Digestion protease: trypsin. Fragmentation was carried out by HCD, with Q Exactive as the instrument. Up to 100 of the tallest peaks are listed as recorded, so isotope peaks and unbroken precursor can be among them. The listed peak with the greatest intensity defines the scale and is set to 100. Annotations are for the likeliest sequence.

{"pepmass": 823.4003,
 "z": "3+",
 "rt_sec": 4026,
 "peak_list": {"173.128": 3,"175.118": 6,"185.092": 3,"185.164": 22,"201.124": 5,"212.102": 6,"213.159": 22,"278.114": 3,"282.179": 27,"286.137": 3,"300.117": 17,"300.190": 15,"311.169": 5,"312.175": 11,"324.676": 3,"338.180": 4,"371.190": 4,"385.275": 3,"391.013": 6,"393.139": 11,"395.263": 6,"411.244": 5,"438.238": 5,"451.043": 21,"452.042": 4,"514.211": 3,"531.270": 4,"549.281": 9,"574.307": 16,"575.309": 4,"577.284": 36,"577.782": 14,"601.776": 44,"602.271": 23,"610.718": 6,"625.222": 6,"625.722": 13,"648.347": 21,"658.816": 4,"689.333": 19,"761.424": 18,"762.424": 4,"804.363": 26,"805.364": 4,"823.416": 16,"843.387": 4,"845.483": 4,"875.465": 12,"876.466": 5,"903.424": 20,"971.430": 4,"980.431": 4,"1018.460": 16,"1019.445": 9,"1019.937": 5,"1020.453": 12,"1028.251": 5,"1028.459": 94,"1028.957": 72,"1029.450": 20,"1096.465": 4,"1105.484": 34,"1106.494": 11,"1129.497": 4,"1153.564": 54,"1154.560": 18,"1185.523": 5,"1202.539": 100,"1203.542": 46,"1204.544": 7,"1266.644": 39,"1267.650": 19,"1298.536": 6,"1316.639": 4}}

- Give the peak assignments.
  - 175.118: y1
- 312.175: y2
- 411.244: y3
- 574.307: y4
- 689.333: y5
- 804.363: y6
- 903.424: y7
- 1018.460: y8
- 1105.484: y9
- 1202.539: y10
- 601.776: y10(2+)
- 212.102: b2
- 311.169: b3
- 549.281: b5
- 648.347: b6
- 324.676: b6(2+)
- 761.424: b7
- 875.465: b8
- 438.238: b8(2+)
- 1153.564: b10
- 577.284: b10(2+)
- 1266.644: b11
- 1185.523: y10-NH3
- 531.270: b5-H2O
- 1020.453: b18-H2O(2+)
- 173.128: VT-CO internal
- 185.092: PS internal
- 185.164: VI-CO internal
- 201.124: VT internal
- 213.159: VI internal
- 278.114: NY internal
- 300.117: PSD internal
- 338.180: VTH internal
- 393.139: NYD internal
- 514.211: PSDVD internal
- 575.309: y4+i
- 577.782: b10(2+)+i
- 762.424: b7+i
- 805.364: y6+i
- 876.466: b8+i
- 1106.494: y9+i
- 1154.560: b10+i
- 1203.542: y10+i
- 1204.544: y10+2i
- 1267.650: b11+i

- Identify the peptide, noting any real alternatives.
  PNVTHVINYDLPSDVDDYVHR
Posterior probability: 0.99

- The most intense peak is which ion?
  What appears at m/z 1202.539 is y10, namely the last 10 residues (PSDVDDYVHR), charge 1+.